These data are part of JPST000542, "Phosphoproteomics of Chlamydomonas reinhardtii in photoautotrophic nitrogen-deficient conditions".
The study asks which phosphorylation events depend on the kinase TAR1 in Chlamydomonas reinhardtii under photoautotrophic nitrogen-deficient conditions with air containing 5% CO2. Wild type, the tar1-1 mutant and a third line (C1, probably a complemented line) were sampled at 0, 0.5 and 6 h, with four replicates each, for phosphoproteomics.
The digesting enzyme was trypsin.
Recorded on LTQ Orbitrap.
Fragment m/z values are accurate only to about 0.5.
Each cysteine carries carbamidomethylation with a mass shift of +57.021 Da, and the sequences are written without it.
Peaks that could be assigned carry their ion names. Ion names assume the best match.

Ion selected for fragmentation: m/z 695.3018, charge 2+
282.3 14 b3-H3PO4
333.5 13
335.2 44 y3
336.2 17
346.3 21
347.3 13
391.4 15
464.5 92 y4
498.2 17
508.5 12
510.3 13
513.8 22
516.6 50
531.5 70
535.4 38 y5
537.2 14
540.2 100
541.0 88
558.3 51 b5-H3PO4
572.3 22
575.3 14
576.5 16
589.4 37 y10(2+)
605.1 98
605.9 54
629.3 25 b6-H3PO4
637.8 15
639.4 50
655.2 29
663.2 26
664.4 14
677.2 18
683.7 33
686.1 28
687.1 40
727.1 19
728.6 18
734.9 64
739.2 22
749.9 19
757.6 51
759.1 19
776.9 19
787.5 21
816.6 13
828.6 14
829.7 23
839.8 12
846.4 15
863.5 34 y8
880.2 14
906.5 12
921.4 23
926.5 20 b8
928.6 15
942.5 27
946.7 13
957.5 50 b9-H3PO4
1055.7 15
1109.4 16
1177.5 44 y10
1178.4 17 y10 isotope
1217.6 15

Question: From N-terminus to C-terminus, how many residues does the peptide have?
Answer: The peptide has 12 residues.

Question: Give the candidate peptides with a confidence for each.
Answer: VLS(+79.97)M(+15.99)EAQAESTK [99%]

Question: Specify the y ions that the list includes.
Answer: y3, y4, y5, y8 and y10.

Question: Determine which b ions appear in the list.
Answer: b8.

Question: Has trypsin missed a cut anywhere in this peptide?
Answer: No, none.

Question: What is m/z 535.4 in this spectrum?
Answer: The ion at m/z 535.4 is y5, corresponding to the last 5 residues (AESTK), charge 1+.